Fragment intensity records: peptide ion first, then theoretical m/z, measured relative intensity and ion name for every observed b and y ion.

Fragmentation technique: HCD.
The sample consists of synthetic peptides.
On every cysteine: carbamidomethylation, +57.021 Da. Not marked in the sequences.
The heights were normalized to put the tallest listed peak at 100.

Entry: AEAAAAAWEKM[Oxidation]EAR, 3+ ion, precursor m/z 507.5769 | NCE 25
201.087   27% "b2"
246.156   3% "y2"
272.124   7% "b3"
343.161   2% "b4"
483.229   3% "y7^2+"
518.748   6% "y8^2+"
554.266   11% "y9^2+"
589.785   22% "y10^2+"
625.303   27% "y11^2+"
650.329   2% "y5"
660.822   100% "y12^2+"
725.343   9% "y13^2+"
779.372   3% "y6"
965.451   3% "y7"
1036.488   1% "y8"

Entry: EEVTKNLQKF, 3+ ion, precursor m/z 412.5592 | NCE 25
166.086   64% "y1"
259.092   6% "b2"
268.166   6% "y4^2+"
294.181   15% "y2"
389.235   22% "y6^2+"
422.240   10% "y3"
439.758   100% "y7^2+"
489.293   64% "y8^2+"
535.324   6% "y4"
553.814   7% "y9^2+"
649.367   17% "y5"
777.462   6% "y6"
878.509   5% "y7"

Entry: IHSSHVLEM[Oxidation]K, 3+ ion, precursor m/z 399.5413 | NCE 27
147.113   19% "y1"
251.150   58% "b2"
281.640   35% "b5^2+"
294.148   49% "y2"
318.175   9% "y5^2+"
331.174   28% "b6^2+"
338.182   4% "b3"
386.705   28% "y6^2+"
387.716   11% "b7^2+"
423.191   19% "y3"
425.214   4% "b4"
430.221   12% "y7^2+"
452.238   21% "b8^2+"
473.737   91% "y8^2+"
536.275   81% "y4"
542.266   100% "y9^2+"
562.273   49% "b5"
635.343   35% "y5"
661.342   14% "b6"
772.402   4% "y6"
859.434   4% "y7"
946.466   4% "y8"

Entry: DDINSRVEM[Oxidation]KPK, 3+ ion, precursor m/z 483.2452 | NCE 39
147.113   19% "y1"
231.061   27% "b2"
244.166   100% "y2"
344.145   1% "b3"
372.261   6% "y3"
495.774   17% "y8^2+"
519.296   4% "y4"
552.795   48% "y9^2+"
609.337   20% "y10^2+"
648.339   2% "y5"
666.851   4% "y11^2+"
747.407   4% "y6"

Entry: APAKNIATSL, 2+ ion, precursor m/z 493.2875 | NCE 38
132.102   65% "y1"
169.097   31% "b2"
219.134   100% "y2"
240.134   9% "b3"
298.182   4% "b6^2+"
320.182   5% "y3"
333.700   4% "b7^2+"
368.229   12% "b4"
384.224   5% "b8^2+"
457.769   3% "y9^2+"
482.272   19% "b5"
595.356   37% "b6"
666.393   26% "b7"
746.441   3% "y7"
767.441   10% "b8"
817.478   5% "y8"
854.473   3% "b9"

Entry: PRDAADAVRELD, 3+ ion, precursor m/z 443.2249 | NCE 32
134.045   56% "y1"
185.098   15% "b3^2+"
220.616   28% "b4^2+"
247.129   6% "y2"
254.161   12% "b2"
256.135   14% "b5^2+"
313.648   43% "b6^2+"
349.167   7% "b7^2+"
369.188   23% "b3"
440.225   58% "b4"
476.752   36% "b9^2+"
511.262   46% "b5"
532.273   92% "y4"
541.273   100% "b10^2+"
597.815   21% "b11^2+"
615.807   4% "y11^2+"
626.289   96% "b6"
631.341   84% "y5"
697.326   33% "b7"
702.378   47% "y6"
796.395   3% "b8"
817.405   35% "y7"

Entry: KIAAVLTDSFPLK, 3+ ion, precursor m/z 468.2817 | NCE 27
147.113   11% "y1"
242.186   2% "b2"
260.197   4% "y2"
298.710   2% "b6^2+"
313.223   2% "b3"
349.234   4% "b7^2+"
357.250   46% "y3"
384.261   15% "b4"
404.216   7% "y7^2+"
460.758   2% "y8^2+"
483.329   100% "b5"
504.318   12% "y4"
572.324   4% "b11^2+"
591.350   36% "y5"
596.413   37% "b6"
628.866   2% "b12^2+"
697.461   2% "b7"
706.377   50% "y6"
807.425   58% "y7"
812.488   2% "b8"
920.509   5% "y8"

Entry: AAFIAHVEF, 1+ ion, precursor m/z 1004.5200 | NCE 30
143.081   2% "b2"
290.150   32% "b3"
394.197   2% "y3"
403.234   30% "b4"
474.271   33% "b5"
531.256   46% "y4"
602.293   19% "y5"
611.330   100% "b6"
710.398   64% "b7"
715.377   4% "y6"
839.441   25% "b8"
862.446   2% "y7"

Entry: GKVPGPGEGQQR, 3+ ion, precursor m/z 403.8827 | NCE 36
175.119   31% "y1"
186.124   43% "b2"
268.663   2% "b6^2+"
285.192   34% "b3"
303.178   21% "y2"
309.154   13% "y5^2+"
382.245   11% "b4"
386.191   19% "y7^2+"
431.236   12% "y3"
439.266   42% "b5"
463.228   5% "y9^2+"
488.258   100% "y4"
593.341   3% "b7"
617.300   34% "y5"
674.322   100% "y6"
771.374   11% "y7"
828.396   21% "y8"

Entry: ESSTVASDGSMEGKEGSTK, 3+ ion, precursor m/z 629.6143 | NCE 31
147.113   7% "y1"
217.082   5% "b2"
248.160   3% "y2"
353.690   2% "y7^2+"
392.214   5% "y4"
521.257   4% "y5"
527.248   5% "y10^2+"
555.758   16% "y11^2+"
613.272   18% "y12^2+"
656.788   40% "y13^2+"
683.793   10% "b14^2+"
692.306   100% "y14^2+"
706.373   13% "y7"
741.841   30% "y15^2+"
792.365   7% "y16^2+"
835.416   10% "y8"
835.880   12% "y17^2+"
966.456   6% "y9"
1053.488   5% "y10"
1110.510   5% "y11"
1225.536   4% "y12"
1312.568   5% "y13"
1383.606   4% "y14"

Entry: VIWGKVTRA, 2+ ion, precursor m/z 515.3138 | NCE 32
213.160   16% "b2"
246.156   1% "y2"
287.687   4% "y5^2+"
316.198   3% "y6^2+"
347.204   6% "y3"
399.239   2% "b3"
409.238   86% "y7^2+"
446.272   18% "y4"
456.261   2% "b4"
465.780   20% "y8^2+"
470.790   3% "b8^2+"
574.367   10% "y5"
631.389   59% "y6"
817.468   100% "y7"
930.552   4% "y8"